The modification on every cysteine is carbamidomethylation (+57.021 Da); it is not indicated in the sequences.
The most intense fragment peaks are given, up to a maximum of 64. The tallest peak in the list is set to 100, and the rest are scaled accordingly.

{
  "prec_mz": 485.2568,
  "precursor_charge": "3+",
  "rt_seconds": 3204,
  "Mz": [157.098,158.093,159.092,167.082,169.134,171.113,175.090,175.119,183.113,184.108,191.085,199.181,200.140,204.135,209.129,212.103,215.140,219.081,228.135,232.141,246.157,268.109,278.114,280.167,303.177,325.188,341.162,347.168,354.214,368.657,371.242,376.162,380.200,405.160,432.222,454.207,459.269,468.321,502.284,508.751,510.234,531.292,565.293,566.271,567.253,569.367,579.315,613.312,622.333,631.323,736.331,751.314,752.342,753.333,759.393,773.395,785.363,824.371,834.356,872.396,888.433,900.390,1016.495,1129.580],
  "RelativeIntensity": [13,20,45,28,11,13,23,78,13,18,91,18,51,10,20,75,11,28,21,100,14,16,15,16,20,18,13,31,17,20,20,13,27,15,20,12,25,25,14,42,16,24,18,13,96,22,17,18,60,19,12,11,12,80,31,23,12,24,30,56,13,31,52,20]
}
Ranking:
#1 PNIIGAEHYNVAR: 0.99
Error: +0.8 ppm
Explained intensity: 30%
Bond coverage: 9 of 12
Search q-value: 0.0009
Order not fixed by the main ion series: P1-N2, G5-A6, N10-V11
Fragment matches: y1-NH3 at 158.093, y1 at 175.119, a2 at 184.108, b2 at 212.103, y2 at 246.157, b3 at 325.188, y6²⁺ at 380.200, y4 at 459.269, y9²⁺ at 508.751, y10²⁺ at 565.293, y5 at 622.333, b12-H2O²⁺ at 631.323, y6 at 759.393, y7 at 888.433, y9 at 1016.495, y10 at 1129.580

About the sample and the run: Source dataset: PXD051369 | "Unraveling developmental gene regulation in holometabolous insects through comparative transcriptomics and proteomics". Organism: Bombyx mori. Recorded for this sample: material: whole animal; time: pupa, day 3 post-pupation; stage: pupa. Peptides were generated by digestion with trypsin. Acquisition: HCD on Orbitrap Exploris 480.